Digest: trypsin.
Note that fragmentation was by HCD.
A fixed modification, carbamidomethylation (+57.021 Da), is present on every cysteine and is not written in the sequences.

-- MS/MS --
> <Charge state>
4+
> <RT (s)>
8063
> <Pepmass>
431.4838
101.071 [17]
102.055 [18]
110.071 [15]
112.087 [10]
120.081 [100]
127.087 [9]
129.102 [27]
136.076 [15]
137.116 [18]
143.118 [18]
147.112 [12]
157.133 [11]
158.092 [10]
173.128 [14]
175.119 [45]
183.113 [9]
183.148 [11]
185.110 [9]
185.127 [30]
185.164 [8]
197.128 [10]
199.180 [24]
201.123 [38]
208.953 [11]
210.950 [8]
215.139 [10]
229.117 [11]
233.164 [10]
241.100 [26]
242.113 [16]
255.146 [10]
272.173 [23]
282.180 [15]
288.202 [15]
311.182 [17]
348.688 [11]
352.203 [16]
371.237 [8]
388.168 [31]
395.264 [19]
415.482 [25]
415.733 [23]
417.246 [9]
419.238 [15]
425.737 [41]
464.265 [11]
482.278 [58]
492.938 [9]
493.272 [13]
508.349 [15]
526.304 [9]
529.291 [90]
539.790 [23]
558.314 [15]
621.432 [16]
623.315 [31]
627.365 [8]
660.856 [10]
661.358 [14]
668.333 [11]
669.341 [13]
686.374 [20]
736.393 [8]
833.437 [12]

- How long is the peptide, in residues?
  Its length is 13 residues.

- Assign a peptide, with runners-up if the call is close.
  M[+15.9949]VRLEDLFQRFPR
Estimated probability: 0.99
Could also be: none found

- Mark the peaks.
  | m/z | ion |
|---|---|
| 175.119 | y1 |
| 272.173 | y2 |
| 419.238 | y3 |
| 352.203 | y5++ |
| 425.737 | y6++ |
| 482.278 | y7++ |
| 539.790 | y8++ |
| 660.856 | y10++ |
| 492.938 | y11+++ |
| 158.092 | y1-NH3 |
| 255.146 | y2-NH3 |
| 558.314 | y4-NH3 |
| 686.374 | y5-NH3 |
| 833.437 | y6-NH3 |
| 183.113 | b2-CH4SO |
| 415.482 | prec-CH4SO++++ |
| 101.071 | Imm-Q |
| 102.055 | Imm-E |
| 112.087 | Imm-R-NH3 |
| 120.081 | Imm-F |
| 415.733 | prec-CH4SO++++ isotope |
| 493.272 | y11+++ isotope |
| 661.358 | y10++ isotope |

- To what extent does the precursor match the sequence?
  We calculate m/z 431.4832, so the error is +1.5 ppm.

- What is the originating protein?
  Lysophospholipase D GDPD3 (GDPD3, Q7L5L3), residues 132 to 144.

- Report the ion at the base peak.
  m/z 120.081 is identified as Imm-F, representing the immonium ion of phenylalanine.

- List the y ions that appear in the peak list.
  y1, y2, y3, y5, y6, y7, y8, y10 and y11.